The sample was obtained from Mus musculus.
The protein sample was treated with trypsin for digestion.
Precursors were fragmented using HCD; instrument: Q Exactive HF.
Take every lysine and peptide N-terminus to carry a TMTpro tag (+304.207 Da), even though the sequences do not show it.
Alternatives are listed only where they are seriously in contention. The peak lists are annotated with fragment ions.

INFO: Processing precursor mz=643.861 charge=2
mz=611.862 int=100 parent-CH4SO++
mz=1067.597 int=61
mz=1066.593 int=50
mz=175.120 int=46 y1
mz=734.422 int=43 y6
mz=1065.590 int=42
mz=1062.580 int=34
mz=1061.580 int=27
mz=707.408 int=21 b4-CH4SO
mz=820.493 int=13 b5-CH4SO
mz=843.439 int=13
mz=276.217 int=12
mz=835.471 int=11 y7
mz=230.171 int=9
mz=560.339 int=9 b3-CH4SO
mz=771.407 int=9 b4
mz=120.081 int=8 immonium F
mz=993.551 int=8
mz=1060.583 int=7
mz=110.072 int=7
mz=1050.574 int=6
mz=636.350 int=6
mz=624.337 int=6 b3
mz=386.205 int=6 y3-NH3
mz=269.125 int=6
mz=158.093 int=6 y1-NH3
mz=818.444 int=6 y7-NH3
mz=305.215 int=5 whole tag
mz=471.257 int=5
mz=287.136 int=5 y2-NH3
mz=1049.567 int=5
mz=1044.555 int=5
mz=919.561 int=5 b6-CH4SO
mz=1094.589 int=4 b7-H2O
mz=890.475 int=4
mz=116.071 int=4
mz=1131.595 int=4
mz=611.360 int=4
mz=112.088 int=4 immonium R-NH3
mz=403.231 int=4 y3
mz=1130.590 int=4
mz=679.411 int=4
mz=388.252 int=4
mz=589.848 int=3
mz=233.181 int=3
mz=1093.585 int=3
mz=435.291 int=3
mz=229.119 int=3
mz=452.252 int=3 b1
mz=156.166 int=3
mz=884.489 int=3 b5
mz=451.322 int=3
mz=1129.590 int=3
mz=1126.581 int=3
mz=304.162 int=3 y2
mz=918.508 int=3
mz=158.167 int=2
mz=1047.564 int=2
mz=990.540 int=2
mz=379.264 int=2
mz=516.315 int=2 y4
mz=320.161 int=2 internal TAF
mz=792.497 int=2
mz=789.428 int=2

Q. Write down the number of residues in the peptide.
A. Number of residues: 8.

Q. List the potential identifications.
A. M[Oxidation]TAFIVER - 0.99

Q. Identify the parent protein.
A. Complex I assembly factor ACAD9, mitochondrial (Acad9, Q8JZN5), residues 246 to 253.

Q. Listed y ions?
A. y1, y2, y3, y4, y6 and y7.

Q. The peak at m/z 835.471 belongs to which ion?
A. You are looking at y7 at m/z 835.471, which corresponds to the last 7 residues (TAFIVER), charge 1+.

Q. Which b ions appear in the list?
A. b1, b3, b4 and b5.